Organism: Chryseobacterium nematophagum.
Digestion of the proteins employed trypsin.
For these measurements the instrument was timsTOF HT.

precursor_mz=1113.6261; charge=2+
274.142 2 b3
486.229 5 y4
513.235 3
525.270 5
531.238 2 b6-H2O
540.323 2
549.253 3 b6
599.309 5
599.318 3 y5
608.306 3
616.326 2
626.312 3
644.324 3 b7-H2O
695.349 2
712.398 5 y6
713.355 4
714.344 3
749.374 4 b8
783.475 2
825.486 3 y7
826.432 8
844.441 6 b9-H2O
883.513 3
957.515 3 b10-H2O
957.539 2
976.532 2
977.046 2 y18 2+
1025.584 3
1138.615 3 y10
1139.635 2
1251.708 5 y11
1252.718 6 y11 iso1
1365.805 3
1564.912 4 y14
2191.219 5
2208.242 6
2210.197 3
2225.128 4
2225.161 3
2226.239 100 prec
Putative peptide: SSVSTSISLLLNAQLIIDHSK - very strong
Chemical formula: C97H168N26O33; Calculated mass: 2225.2267 Da; Precursor mass error: +4.9 ppm; Matched intensity: 67%; Cleavages seen: 10 of 20; Neutral mass: 2225.238 Da; Order taken from the database: S1-V3, S4-S6, N12-Q14, D18-K21